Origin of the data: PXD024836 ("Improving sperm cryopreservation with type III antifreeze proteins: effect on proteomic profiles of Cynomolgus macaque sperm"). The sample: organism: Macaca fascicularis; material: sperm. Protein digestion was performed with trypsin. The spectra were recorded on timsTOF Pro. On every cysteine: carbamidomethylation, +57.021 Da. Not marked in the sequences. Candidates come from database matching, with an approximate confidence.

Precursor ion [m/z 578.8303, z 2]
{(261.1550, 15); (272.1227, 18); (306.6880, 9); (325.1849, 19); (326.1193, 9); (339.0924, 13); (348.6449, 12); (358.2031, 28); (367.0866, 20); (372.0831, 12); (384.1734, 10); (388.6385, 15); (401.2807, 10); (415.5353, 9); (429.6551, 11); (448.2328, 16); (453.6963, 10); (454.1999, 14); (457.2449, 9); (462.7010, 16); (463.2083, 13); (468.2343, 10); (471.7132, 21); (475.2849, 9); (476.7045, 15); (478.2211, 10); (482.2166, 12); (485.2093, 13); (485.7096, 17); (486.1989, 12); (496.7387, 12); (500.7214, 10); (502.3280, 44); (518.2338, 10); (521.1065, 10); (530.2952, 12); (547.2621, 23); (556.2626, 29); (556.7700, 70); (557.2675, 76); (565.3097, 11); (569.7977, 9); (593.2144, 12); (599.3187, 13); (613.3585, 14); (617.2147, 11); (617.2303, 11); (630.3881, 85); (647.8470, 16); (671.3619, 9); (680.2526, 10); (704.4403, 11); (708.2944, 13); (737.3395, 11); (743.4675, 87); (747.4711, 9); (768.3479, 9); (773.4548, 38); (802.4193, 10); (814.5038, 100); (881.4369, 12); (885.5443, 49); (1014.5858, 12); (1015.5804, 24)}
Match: AAEAALQTLLR (0.99)
Formula: C50H89N15O16; Monoisotopic mass: 1155.6612 Da; Backbone bonds with an ion: 7 of 10; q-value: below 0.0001; Measured neutral mass: 1155.646 Da; Stretches of unproven order: L9-R11
Assignments: b3 at 272.1227 | y5-H2O^2 at 306.6880 | y3 at 401.2807 | y4 at 502.3280 | y5-NH3 at 613.3585 | y5 at 630.3881 | y6 at 743.4675 | y7 at 814.5038 | y8 at 885.5443 | y9 at 1014.5858